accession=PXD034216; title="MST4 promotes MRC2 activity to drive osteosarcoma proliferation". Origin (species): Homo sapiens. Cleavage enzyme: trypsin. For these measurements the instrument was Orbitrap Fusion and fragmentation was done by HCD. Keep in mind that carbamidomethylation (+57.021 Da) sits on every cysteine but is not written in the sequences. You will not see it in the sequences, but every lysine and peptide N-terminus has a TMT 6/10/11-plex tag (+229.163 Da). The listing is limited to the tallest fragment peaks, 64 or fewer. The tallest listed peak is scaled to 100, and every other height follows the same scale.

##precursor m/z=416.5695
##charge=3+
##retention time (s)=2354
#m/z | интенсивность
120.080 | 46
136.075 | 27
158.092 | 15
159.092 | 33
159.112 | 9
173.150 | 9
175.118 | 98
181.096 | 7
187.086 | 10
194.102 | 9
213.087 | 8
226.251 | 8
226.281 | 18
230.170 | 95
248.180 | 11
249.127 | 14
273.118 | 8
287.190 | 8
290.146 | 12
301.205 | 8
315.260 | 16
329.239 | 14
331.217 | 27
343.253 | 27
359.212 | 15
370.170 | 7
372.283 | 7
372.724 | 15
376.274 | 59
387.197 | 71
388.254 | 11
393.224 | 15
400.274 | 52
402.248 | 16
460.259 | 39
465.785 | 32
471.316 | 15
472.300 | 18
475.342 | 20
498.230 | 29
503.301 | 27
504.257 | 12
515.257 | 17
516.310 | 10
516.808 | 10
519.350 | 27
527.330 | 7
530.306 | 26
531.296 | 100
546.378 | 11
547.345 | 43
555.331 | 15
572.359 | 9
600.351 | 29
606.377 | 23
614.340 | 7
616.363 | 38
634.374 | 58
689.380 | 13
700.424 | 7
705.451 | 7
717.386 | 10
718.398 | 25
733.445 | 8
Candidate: IGFSVQPDR
ID confidence: 0.99
Intensity explained: 49%
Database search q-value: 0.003
Organism: Homo sapiens
Measured neutral mass: 1246.687 Da
Peaks accounted for: 120.080 immonium F, 158.092 y1-NH3+, 175.118 y1+, 194.102 y3++, 213.087 internal PD, 230.170 cleaved tag, 249.127 y4-H2O++, 273.118 y2-NH3+, 290.146 y2+, 315.260 a1+, 343.253 b1+, 370.170 y3-NH3+, 372.283 a2+, 387.197 y3+, 400.274 b2+, 498.230 y4-NH3+, 515.257 y4+, 519.350 a3+, 547.345 b3+, 606.377 a4+, 616.363 b4-H2O+, 634.374 b4+, 705.451 a5+, 733.445 b5+